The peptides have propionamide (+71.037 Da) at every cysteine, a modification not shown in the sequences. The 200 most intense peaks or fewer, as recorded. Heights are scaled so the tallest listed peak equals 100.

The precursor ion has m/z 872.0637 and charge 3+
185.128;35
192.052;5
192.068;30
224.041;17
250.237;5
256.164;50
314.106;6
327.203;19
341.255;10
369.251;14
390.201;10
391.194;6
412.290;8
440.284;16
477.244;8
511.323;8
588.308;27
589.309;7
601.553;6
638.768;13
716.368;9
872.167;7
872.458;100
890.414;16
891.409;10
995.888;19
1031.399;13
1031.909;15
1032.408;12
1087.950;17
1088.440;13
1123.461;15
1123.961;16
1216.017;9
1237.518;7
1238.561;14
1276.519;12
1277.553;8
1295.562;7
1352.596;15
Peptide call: LAALALASSENSSTPEECEEVNEK with a sodium ion in place of a proton (+21.982 Da) (unlocalised), 40% or something else, 60%
Peak labels:
185.128	b2
256.164	b3
327.203	internal AALA
341.255	a4
369.251	b4
390.201	y3
412.290	a5
440.284	b5
638.768	y10 2+
995.888	y17 2+
1031.399	y18 2+
1031.909	y18 2+ isotope
1032.408	y18 2+ 2nd isotope
1087.950	y19 2+
1123.461	y20 2+
1123.961	y20 2+ isotope
1276.519	y10

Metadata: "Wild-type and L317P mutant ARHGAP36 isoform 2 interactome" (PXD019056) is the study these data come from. Biological source: Mus musculus. The protease used was trypsin.